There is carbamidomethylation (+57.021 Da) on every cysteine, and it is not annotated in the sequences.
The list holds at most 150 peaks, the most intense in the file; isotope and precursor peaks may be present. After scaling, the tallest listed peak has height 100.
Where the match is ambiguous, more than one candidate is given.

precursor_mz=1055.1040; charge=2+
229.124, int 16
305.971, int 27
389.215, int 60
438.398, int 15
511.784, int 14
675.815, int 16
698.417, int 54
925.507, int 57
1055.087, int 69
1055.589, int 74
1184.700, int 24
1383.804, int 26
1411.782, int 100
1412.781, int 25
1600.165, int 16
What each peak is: y3 389.215, y6 698.417, y10 1184.700, b9 925.507, b10²⁺ 511.784, b13 1411.782, a13 1383.804, b13 M+1 1412.781
Proposed sequence: [Acetyl]-TRIAEVGGVPYLLPLVNQK
Match probability: 25%

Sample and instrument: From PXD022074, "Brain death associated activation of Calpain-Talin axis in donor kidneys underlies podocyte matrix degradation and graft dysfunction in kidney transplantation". The biological material was derived from Homo sapiens. Conditions of this sample: run type: fraction series; material: kidney cortex biopsy, pooled; fraction: gel slice 16. enzyme=trypsin. Measured on Q Exactive HF.